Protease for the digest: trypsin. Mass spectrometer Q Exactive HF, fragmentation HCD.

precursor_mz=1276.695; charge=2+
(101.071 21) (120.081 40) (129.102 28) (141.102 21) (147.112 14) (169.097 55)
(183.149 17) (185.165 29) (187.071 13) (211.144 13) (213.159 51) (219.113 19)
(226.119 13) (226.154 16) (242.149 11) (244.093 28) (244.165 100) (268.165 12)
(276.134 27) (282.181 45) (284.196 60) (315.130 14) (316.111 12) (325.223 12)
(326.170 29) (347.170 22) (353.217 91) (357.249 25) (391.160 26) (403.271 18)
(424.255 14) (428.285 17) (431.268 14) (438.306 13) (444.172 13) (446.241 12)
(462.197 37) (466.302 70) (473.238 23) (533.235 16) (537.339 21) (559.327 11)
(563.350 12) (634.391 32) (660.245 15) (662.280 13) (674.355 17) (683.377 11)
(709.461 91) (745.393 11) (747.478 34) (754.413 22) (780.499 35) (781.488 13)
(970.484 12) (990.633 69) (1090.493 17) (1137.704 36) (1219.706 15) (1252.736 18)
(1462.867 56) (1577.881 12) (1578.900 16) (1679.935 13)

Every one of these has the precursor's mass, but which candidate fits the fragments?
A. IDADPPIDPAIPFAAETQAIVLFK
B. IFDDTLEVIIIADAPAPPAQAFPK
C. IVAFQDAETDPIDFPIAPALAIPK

Answer: C, IVAFQDAETDPIDFPIAPALAIPK.

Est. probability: 99%
Peak assignments: Imm-Q (101.071), Imm-F (120.081), y1-H2O (129.102), int(AP-CO) (141.102), y1 (147.112), int(AP) (169.097), int(PI-CO) (183.149), a2 (185.165), int(DA) (187.071), int(PI) (211.144), b2 (213.159), int(AF) (219.113), y2-H2O (226.154), int(QD) (244.093), y2 (244.165), int(FQ) (276.134), int(PIA) (282.181), b3 (284.196), int(QDA) (315.130), int(DPI) (326.170), int(AFQ) (347.170), int(IAPA) (353.217), y3 (357.249), int(FQD) (391.160), a4 (403.271), y4 (428.285), b4 (431.268), int(QDAE) (444.172), int(VAFQ) (446.241), int(AFQD) (462.197), int(PALAI) (466.302), int(PIDF) (473.238), b5 (559.327), int(PIAPAL) (563.350), b6 (674.355), int(PIDFPI) (683.377), y7 (709.461), b7 (745.393), y8 (780.499), y10 (990.633), b10 (1090.493), y11 (1137.704), y12 (1252.736), y14 (1462.867), y15 (1577.881)